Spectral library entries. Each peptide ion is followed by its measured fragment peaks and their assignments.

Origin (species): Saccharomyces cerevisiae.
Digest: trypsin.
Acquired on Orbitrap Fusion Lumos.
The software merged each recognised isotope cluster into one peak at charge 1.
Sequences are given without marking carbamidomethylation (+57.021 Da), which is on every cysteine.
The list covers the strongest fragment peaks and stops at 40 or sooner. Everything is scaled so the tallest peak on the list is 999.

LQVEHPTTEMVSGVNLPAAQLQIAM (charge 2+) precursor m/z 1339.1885
214.16	56	a2
221.10	39	y2
240.13	75	internal PAA
242.15	139	b2
257.16	59	?
313.19	59	internal AQL
355.23	52	internal LQI
368.19	232	internal PAAQ
370.21	38	internal QLQ
441.25	37	internal AQLQ
464.25	37	?
471.26	49	?
481.28	157	internal PAAQL
498.31	39	?
554.33	48	?
579.33	54	a5
607.32	90	b5
609.34	337	internal PAAQLQ
696.34	49	b13-H2O++
722.42	181	?
793.46	40	?
811.90	55	b15++
942.51	166	y9
1035.51	79	b9
1109.08	71	?
1129.56	52	?
1166.55	150	b10
1265.62	308	b11
1267.62	37	?
1294.29	42	?
1352.65	59	b12
1409.67	42	b13
1410.69	47	?
1508.75	305	b14
1622.79	381	b15
1707.88	143	a16
1717.84	45	?
1735.87	999	b16
1903.95	93	b18
1974.99	83	b19
Probability: 99%

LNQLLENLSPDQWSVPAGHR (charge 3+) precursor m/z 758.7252
199.18	87	internal LL-CO
213.09	93	internal PD
227.18	72	internal LL
228.13	131	b2
243.11	76	internal NQ
304.18	43	?
311.17	59	?
339.17	55	b3-NH3
341.15	147	internal PDQ
356.19	215	b3
357.18	71	internal LEN
407.23	50	?
419.24	73	?
424.26	51	?
428.18	45	internal SPDQ
469.28	86	b4
537.29	999	y5
614.26	50	internal PDQWS
636.36	144	y6
643.36	85	?
691.32	46	?
723.39	420	y7
790.42	75	?
857.43	141	?
899.41	71	?
909.47	267	y8
938.53	51	b8
1012.49	74	?
1019.50	102	?
1037.53	134	y9
1053.44	50	?
1071.56	49	?
1075.62	150	?
1116.55	197	?
1152.56	92	y10
1203.58	77	?
1249.61	701	y11
1291.69	112	?
1336.64	295	y12
1805.90	51	y16
Probability: 99%